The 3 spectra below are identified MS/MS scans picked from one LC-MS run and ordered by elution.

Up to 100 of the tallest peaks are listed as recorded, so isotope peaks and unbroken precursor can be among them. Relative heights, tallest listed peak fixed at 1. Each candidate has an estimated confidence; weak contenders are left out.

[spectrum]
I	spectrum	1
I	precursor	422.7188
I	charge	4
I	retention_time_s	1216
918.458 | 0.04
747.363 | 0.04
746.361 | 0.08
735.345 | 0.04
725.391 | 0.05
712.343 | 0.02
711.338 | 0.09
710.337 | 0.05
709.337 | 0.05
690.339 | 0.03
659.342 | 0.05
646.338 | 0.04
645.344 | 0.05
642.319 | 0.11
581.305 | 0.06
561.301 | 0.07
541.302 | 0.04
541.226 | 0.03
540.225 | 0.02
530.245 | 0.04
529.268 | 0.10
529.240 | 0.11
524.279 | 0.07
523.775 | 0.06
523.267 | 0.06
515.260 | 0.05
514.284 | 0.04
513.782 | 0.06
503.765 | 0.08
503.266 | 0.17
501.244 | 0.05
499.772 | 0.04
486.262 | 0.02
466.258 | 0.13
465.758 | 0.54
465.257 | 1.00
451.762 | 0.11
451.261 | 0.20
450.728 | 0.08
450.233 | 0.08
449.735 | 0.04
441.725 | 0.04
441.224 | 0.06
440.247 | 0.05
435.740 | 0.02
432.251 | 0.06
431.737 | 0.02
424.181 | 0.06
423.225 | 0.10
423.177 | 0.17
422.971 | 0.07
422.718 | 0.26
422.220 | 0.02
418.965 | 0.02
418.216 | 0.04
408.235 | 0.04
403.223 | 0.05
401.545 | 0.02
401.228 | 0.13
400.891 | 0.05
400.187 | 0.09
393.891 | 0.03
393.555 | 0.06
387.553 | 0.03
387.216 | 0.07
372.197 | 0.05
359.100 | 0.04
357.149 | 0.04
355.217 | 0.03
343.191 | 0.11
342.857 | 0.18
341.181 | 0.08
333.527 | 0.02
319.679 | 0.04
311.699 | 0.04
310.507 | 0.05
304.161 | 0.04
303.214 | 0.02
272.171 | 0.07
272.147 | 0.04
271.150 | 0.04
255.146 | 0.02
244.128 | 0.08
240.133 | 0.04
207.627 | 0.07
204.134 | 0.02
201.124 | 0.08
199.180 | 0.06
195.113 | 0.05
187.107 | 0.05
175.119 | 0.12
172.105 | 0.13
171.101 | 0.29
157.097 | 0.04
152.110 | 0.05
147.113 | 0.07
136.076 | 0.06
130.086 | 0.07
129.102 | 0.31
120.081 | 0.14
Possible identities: {"RNEELKEVEEERK": "99%"}
Explained intensity: 28% | Protein's organism: Homo sapiens | Residues the ladder does not order: R1-N2
What each peak is:
129.102 → y1-H2O
130.086 → y1-NH3
147.113 → y1
152.110 → y2(2+)
207.627 → y3-H2O(2+)
271.150 → b2
272.147 → y4-H2O(2+)
303.214 → y2
372.197 → a3
387.216 → y9(3+)
387.553 → y9(3+) iso1
400.187 → b3
418.216 → prec-H2O(4+)
422.718 → prec(4+)
422.971 → prec(4+) iso1
423.225 → prec(4+) iso2
432.251 → y3
441.224 → b7-H2O(2+)
441.725 → b7-H2O(2+) iso1
450.233 → b7(2+)
450.728 → y7-H2O(2+)
499.772 → b8(2+)
501.244 → a4
515.260 → y8-NH3(2+)
523.775 → y8(2+)
524.279 → y8(2+) iso1
529.240 → b4
530.245 → b4 iso1
561.301 → y4
642.319 → b5
690.339 → y5
918.458 → y7

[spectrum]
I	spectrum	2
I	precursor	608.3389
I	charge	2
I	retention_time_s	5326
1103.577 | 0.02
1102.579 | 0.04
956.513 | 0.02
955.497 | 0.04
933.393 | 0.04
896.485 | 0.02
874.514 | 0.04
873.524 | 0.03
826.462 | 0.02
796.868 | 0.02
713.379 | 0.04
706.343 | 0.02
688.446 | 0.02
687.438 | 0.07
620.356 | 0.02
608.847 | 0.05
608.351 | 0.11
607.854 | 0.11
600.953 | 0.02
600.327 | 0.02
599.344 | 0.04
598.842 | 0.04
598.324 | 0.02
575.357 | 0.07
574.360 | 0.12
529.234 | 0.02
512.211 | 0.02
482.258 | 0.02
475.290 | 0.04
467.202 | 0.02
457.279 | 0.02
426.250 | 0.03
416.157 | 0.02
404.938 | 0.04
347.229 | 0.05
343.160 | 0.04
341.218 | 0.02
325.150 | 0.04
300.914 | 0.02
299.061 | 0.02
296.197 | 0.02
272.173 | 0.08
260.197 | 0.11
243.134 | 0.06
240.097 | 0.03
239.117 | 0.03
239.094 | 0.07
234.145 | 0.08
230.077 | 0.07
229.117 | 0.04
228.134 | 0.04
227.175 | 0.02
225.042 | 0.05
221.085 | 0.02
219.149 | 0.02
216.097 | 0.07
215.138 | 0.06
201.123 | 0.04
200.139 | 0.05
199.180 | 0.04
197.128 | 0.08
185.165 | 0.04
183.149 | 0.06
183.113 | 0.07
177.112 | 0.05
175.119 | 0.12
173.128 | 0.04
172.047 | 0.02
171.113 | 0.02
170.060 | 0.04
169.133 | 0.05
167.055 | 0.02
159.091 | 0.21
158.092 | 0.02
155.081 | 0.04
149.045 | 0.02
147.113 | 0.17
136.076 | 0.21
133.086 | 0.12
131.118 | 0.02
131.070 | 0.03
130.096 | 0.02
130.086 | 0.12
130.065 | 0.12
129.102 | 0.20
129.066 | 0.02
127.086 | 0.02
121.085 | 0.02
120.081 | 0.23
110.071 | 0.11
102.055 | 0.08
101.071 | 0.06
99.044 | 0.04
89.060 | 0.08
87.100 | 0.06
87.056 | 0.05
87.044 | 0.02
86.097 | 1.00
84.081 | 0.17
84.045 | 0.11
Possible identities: {"IN(deam)NWIVQLSK": "90%", "INN(deam)WIVQLSK": "5%"}
Explained intensity: 45% | Residues the ladder does not order: none
What each peak is (first sequence):
84.045 → Imm-Q-NH3
84.081 → Imm-K-NH3
86.097 → Imm-L/I
87.056 → Imm-N
87.100 → Imm-L/I iso1
101.071 → Imm-Q
129.102 → y1-H2O
130.086 → y1-NH3
147.113 → y1
159.091 → Imm-W
201.123 → a2
229.117 → b2
234.145 → y2
325.150 → b3-H2O
341.218 → IVQ internal
343.160 → b3
347.229 → y3
416.157 → N(deam)NW internal
457.279 → y4-H2O
475.290 → y4
512.211 → b4-NH3
529.234 → b4
574.360 → y5
687.438 → y6
688.446 → y6 iso1
873.524 → y7
1102.579 → y9
1103.577 → y9 iso1

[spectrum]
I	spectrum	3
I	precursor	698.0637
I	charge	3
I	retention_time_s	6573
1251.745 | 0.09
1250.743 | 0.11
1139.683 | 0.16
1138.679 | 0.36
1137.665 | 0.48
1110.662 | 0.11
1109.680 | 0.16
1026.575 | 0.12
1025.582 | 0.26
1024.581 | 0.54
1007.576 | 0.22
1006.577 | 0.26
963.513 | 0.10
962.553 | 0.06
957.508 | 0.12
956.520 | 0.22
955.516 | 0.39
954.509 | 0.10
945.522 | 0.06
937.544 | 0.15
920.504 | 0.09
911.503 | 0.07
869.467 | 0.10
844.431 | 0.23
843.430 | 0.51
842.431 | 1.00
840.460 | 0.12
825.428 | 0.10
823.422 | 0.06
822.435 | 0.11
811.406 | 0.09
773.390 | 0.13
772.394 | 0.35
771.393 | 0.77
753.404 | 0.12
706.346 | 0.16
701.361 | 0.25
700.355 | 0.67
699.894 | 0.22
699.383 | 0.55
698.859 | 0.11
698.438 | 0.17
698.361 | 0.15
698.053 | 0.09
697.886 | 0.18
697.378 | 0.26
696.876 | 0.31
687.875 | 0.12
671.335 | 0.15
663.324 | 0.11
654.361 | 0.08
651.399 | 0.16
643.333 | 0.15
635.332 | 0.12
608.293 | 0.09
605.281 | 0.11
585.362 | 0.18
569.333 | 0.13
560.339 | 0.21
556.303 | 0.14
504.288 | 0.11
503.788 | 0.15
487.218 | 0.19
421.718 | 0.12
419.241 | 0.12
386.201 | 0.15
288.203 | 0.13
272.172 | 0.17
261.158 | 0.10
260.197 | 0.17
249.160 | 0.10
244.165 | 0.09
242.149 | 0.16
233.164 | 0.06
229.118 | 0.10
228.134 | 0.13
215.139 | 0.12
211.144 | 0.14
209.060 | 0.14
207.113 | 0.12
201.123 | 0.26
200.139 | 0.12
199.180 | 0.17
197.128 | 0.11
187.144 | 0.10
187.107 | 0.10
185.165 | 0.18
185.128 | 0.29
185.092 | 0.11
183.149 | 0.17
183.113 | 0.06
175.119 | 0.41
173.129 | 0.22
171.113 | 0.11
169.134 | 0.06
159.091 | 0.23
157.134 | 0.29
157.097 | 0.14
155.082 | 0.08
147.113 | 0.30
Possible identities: {"ALVARPSLESLLAAGSHMLR": "99%"}
Explained intensity: 52% | Protein's organism: Homo sapiens | Residues the ladder does not order: A1-L2, V3-A4, R5-E9
What each peak is:
157.097 → PS-CO internal
157.134 → a2
171.113 → VA internal
173.129 → SL-CO internal
175.119 → y1
183.113 → SL-H2O internal
185.092 → PS internal
185.128 → b2
201.123 → SL internal
288.203 → y2
386.201 → y7(2+)
419.241 → y3
421.718 → y8(2+)
503.788 → b10-H2O(2+)
504.288 → b10-H2O(2+) iso1
556.303 → y4
569.333 → b11(2+)
643.333 → y5
700.355 → y6
701.361 → y6 iso1
771.393 → y7
772.394 → y7 iso1
773.390 → y7 iso2
842.431 → y8
843.430 → y8 iso1
844.431 → y8 iso2
869.467 → y16(2+)
937.544 → b9
945.522 → y18-H2O(2+)
955.516 → y9
956.520 → y9 iso1
1006.577 → b10-H2O
1007.576 → b10-H2O iso1
1024.581 → b10
1025.582 → b10 iso1
1137.665 → b11
1250.743 → b12
1251.745 → b12 iso1

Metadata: Sampled organism(s): Homo sapiens. Recorded for this sample: strain: SNU175. Digestion of the proteins employed trypsin. Fragmentation used: HCD.